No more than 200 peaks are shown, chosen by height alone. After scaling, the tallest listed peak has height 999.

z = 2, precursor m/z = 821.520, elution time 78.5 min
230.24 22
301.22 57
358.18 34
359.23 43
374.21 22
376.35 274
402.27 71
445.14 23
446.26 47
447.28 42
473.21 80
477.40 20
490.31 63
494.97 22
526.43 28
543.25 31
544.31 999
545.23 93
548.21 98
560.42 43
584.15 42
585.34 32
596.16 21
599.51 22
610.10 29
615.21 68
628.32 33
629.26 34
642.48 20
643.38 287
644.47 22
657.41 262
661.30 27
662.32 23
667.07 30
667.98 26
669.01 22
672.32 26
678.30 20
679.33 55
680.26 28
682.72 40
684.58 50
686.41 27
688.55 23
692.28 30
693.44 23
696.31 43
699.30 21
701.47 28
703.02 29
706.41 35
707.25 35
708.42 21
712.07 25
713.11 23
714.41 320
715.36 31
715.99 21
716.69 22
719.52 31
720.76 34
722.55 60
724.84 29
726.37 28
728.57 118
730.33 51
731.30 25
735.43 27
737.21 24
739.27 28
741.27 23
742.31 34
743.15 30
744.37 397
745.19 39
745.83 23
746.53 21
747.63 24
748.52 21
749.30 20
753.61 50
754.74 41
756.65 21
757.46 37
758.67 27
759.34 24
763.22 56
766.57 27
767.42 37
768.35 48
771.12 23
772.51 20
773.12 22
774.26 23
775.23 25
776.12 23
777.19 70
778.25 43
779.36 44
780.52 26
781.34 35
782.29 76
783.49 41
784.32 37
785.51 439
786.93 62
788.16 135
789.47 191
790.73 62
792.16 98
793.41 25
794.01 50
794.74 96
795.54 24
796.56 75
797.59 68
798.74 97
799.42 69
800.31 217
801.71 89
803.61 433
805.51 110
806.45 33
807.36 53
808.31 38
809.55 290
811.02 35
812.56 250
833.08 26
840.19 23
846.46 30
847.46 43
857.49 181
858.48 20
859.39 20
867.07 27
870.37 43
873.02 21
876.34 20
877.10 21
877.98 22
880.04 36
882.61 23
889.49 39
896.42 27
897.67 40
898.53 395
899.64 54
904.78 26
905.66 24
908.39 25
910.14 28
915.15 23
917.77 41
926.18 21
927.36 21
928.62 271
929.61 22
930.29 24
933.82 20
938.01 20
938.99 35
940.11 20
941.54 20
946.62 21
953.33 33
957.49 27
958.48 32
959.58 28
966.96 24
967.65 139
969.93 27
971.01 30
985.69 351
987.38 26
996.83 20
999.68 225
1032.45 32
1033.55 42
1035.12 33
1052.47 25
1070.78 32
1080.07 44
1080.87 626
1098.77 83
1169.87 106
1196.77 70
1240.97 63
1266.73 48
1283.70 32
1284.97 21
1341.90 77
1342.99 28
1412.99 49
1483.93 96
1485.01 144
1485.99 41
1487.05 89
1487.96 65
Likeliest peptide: [TMT6plex]-ATAK[Acetyl]AALSLPAK[TMT6plex]
Confidence: almost certain, 99%
Mods: a TMT 6/10/11-plex tag on the N-terminus, acetylation on K4 and a TMT 6/10/11-plex tag on K12
Molecular formula: C69[13C]8H134N16[15N]2O20
Calculated monoisotopic mass: 1641.0231 Da
Share of listed intensity explained: 42%
Bonds covered: 10 of 11
Source protein: Nucleolar and coiled-body phosphoprotein 1 (NOLC1, Q14978)
Species: Homo sapiens
Measured neutral mass: 1641.025 Da
Stretches of unproven order: P10-A11
Labelled peaks:
b1: 301.22
a2: 374.21
y1: 376.35
b2: 402.27
b3: 473.21
y3: 544.31
y3 isotope: 545.23
b4: 643.38
b4 isotope: 644.47
y4: 657.41
b5: 714.41
b5 isotope: 715.36
y5: 744.37
y5 isotope: 745.19
b6-H2O: 767.42
b6: 785.51
precursor-H2O(2+): 812.56
y6: 857.49
y6 isotope: 858.48
b7: 898.53
b7 isotope: 899.64
y7: 928.62
y7 isotope: 929.61
b8-H2O: 967.65
b8: 985.69
y8: 999.68
b9: 1098.77
y9: 1169.87
b11: 1266.73
y11: 1341.90
y11 isotope: 1342.99

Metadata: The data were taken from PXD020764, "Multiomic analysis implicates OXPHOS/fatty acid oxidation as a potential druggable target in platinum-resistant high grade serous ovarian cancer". The sample under study is from Homo sapiens. Recorded for this sample: material: cells; health: high grade serous ovarian cancer; extract: acetyl-lysine peptide enrichment (acetylome); multiplexed conditions: cell line pairs (platinum-sensitive and resistant), carboplatin 8 h, 24 h or vehicle, plus bridge channel. The enzyme used for digestion was trypsin. Data were collected with CID fragmentation on Orbitrap Fusion. Fragment masses are of low resolution, good to about 0.5 m/z.